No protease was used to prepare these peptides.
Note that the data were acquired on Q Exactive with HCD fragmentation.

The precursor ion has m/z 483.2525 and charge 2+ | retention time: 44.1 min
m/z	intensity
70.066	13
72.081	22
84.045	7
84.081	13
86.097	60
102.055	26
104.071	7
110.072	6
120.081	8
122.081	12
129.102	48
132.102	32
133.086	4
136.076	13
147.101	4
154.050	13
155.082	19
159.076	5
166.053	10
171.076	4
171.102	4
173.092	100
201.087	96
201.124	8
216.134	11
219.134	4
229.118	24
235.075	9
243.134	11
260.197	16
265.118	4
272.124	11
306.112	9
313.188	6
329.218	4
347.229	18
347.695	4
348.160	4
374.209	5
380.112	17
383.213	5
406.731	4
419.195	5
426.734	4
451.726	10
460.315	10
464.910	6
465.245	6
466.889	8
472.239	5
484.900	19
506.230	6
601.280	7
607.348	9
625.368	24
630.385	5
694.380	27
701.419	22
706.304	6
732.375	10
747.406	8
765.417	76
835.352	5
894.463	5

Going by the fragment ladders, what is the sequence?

Taking the precursor at m/z 483.2525 with its charge of 2+, we get a neutral mass of 964.490 Da.

Reading from the C-terminal end, the y series starts at water plus a proton (19.018):
y1 132.102: +113.084 = L/I
y2 260.197: +128.095 = K
y3 347.229: +87.032 = S
y4 460.315: +113.086 = L/I
y5 607.348: +147.033 = M(+15.99)
y6 694.380: +87.032 = S
y7 765.417: +71.037 = A
y8 894.463: +129.046 = E
Step from the final y ion to the whole peptide (MH+): 71.03 = A

The b ions, taken from the N-terminus, build up from a proton (1.007):
b2 201.087: +200.080 = a gap that fits A + E, or C + P (order open)
b3 272.124: +71.037 = A
b 706.304: +434.180 = a gap (residues unknown)
Delta (MH+ - H2O - last b): 241.18 = a gap that fits K + L/I (order open)

matched_peptide = AEASM(+15.99)ISKL; calculated_mass = 964.490 Da. Note that the steps do not separate L from I.

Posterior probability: 0.99
Fragment ions: 132.102 (y1); 260.197 (y2); 347.229 (y3); 460.315 (y4); 607.348 (y5); 694.380 (y6); 347.695 (y6(2+)); 765.417 (y7); 383.213 (y7(2+)); 894.463 (y8); 201.087 (b2); 272.124 (b3); 706.304 (b7); 329.218 (y3-H2O); 630.385 (y6-CH4SO); 701.419 (y7-CH4SO); 747.406 (y7-H2O); 374.209 (y7-H2O(2+)); 173.092 (a2); 159.076 (int(AS)); 201.124 (int(IS)); 216.134 (int(SK)); 235.075 (int(SM(+15.99))); 306.112 (int(ASM(+15.99))); 348.160 (int(SM(+15.99)I)); 419.195 (int(ASM(+15.99)I)); 84.045 (immonium E-H2O); 84.081 (immonium K-NH3); 86.097 (immonium L/I); 102.055 (immonium E)